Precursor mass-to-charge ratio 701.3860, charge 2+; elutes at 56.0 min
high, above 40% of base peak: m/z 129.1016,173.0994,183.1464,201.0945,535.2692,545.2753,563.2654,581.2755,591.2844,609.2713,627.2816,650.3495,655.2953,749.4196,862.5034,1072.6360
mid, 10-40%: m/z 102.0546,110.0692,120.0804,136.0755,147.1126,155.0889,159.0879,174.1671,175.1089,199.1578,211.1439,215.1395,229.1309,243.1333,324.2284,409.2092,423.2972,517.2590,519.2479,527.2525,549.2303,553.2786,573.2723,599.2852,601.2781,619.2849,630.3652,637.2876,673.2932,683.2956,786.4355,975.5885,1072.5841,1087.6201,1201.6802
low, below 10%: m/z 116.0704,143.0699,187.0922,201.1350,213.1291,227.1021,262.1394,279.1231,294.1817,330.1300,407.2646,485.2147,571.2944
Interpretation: AEEPLIVLQFDK
Certainty: 0.99
Precursor error: +1.7 ppm
Share of listed intensity explained: 30%
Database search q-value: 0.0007
Observed mass: 1400.757 Da
Order taken from the database: A1-E2, L8-Q9
Ion assignments:
102.0546	imm. E
120.0804	imm. F
129.1016	y1-18
147.1126	y1
262.1394	y2
324.2284	internal-PLI
330.1300	b3
409.2092	y3
423.2972	internal-PLIV
650.3495	y5
749.4196	y6
862.5034	y7
975.5885	y8
1072.6360	y9
1201.6802	y10

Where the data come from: enzyme=trypsin.